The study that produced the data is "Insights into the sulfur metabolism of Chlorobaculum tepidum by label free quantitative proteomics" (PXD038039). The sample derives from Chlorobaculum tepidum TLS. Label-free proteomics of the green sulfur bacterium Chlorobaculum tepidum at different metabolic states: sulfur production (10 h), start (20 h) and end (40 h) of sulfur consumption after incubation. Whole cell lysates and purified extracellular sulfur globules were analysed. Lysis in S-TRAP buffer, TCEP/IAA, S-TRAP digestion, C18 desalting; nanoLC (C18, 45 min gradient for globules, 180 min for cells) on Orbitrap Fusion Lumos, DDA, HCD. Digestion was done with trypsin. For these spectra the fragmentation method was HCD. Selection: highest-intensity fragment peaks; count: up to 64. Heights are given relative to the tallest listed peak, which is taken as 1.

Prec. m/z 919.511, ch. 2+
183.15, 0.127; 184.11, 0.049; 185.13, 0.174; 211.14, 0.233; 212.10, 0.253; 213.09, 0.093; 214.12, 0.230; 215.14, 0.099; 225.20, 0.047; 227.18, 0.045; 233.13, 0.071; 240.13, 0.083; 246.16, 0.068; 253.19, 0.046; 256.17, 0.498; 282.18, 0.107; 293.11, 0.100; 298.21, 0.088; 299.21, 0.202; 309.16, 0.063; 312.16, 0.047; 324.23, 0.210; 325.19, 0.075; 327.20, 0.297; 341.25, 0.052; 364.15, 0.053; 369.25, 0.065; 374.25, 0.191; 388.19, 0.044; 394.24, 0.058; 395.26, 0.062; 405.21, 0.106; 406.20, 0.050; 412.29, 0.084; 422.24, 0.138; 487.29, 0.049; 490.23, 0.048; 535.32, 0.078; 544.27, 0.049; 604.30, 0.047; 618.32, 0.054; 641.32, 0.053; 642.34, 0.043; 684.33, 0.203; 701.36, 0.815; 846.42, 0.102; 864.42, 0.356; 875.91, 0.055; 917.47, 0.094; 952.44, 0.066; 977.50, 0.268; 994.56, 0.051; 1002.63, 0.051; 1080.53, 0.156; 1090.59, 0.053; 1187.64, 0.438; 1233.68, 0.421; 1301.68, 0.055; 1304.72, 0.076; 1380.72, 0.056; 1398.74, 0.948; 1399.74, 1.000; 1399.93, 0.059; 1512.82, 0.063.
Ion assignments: 183.15 [int(LP-CO)] | 184.11 [int(PN-CO)] | 185.13 [b2] | 211.14 [int(LP)] | 212.10 [int(PN)] | 214.12 [int(AAA)] | 227.18 [int(IL)] | 256.17 [b3] | 282.18 [int(ALP)] | 299.21 [a4] | 309.16 [int(PNP)] | 324.23 [int(PIL)] | 325.19 [int(LPN)] | 327.20 [b4] | 406.20 [y4] | 422.24 [int(LPNP)] | 487.29 [int(PILY)] | 490.23 [y5-NH3] | 535.32 [int(PNPIL)] | 604.30 [y6] | 642.34 [y12-H2O 2+] | 684.33 [y7-NH3] | 701.36 [y7] | 864.42 [y8] | 977.50 [y9] | 1090.59 [y10] | 1187.64 [y11] | 1301.68 [y12] | 1380.72 [y13-H2O] | 1398.74 [y13] | 1399.74 [y13 13C]
Candidates, best first:
- LAAALPNPILYPPTGSSR - confident
Mods: none
Formula: C84H136N22O24
Protein: Biosynthetic peptidoglycan transglycosylase (mtgA, Q8KAX6)
Protein's organism: Chlorobaculum tepidum
Residues the ladder does not order: L1-A2, P13-T14, G15-R18